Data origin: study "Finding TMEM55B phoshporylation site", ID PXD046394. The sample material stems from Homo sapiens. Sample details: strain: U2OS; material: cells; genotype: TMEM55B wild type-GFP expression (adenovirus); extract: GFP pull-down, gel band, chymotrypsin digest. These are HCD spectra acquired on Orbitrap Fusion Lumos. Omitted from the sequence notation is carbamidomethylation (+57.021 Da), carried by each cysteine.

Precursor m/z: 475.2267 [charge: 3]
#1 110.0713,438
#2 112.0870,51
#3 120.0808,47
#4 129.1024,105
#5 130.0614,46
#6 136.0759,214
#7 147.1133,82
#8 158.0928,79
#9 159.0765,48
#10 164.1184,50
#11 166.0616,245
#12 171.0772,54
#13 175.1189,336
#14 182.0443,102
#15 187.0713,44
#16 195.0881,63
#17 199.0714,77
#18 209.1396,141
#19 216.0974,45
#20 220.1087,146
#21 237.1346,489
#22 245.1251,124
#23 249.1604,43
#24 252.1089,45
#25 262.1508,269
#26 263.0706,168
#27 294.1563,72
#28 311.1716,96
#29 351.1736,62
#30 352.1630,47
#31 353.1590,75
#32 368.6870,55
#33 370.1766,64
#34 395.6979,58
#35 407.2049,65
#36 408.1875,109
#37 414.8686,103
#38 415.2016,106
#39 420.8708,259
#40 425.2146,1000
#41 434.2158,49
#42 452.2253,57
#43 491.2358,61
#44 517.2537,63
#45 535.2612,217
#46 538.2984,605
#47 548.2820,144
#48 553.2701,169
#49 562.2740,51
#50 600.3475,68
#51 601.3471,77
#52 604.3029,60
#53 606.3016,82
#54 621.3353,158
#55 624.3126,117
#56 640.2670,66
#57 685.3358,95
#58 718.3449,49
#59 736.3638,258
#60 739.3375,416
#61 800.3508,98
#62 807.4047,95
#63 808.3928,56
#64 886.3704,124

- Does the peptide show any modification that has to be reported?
  Yes. What should be reported: oxidation on M9.

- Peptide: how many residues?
  The peptide is 13 residues long.

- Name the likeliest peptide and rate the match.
  VHGGTTADM[Oxidation]IYSR (prob. 99%)

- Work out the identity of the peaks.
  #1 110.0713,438 [immonium H]
#2 112.0870,51 [immonium R-NH3]
#3 120.0808,47 [?]
#4 129.1024,105 [?]
#5 130.0614,46 [?]
#6 136.0759,214 [immonium Y]
#7 147.1133,82 [?]
#8 158.0928,79 [y1-NH3]
#9 159.0765,48 [internal GT]
#10 164.1184,50 [?]
#11 166.0616,245 [?]
#12 171.0772,54 [?]
#13 175.1189,336 [y1]
#14 182.0443,102 [?]
#15 187.0713,44 [internal AD]
#16 195.0881,63 [internal HG]
#17 199.0714,77 [?]
#18 209.1396,141 [a2]
#19 216.0974,45 [internal GGT]
#20 220.1087,146 [?]
#21 237.1346,489 [b2]
#22 245.1251,124 [y2-NH3]
#23 249.1604,43 [?]
#24 252.1089,45 [internal HGG]
#25 262.1508,269 [y2]
#26 263.0706,168 [internal DM[Oxidation]]
#27 294.1563,72 [b3]
#28 311.1716,96 [?]
#29 351.1736,62 [b4]
#30 352.1630,47 [?]
#31 353.1590,75 [internal HGGT]
#32 368.6870,55 [?]
#33 370.1766,64 [?]
#34 395.6979,58 [?]
#35 407.2049,65 [y3-H2O]
#36 408.1875,109 [y3-NH3]
#37 414.8686,103 [?]
#38 415.2016,106 [?]
#39 420.8708,259 [?]
#40 425.2146,1000 [y3]
#41 434.2158,49 [b5-H2O]
#42 452.2253,57 [b5]
#43 491.2358,61 [?]
#44 517.2537,63 [?]
#45 535.2612,217 [b6-H2O]
#46 538.2984,605 [y4]
#47 548.2820,144 [?]
#48 553.2701,169 [b6]
#49 562.2740,51 [?]
#50 600.3475,68 [?]
#51 601.3471,77 [?]
#52 604.3029,60 [?]
#53 606.3016,82 [b7-H2O]
#54 621.3353,158 [y5-CH4SO]
#55 624.3126,117 [b7]
#56 640.2670,66 [?]
#57 685.3358,95 [y5]
#58 718.3449,49 [?]
#59 736.3638,258 [y6-CH4SO]
#60 739.3375,416 [b8]
#61 800.3508,98 [?]
#62 807.4047,95 [y7-CH4SO]
#63 808.3928,56 [?]
#64 886.3704,124 [b9]

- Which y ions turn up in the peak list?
  y1, y2, y3, y4 and y5.

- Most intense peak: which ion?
  The ion observed at m/z 425.2146 is y3. It represents the last 3 residues (YSR), charge 1+.

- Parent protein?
  E3 ubiquitin-protein ligase RNF213 (RNF213, Q63HN8), residues 2451 to 2463.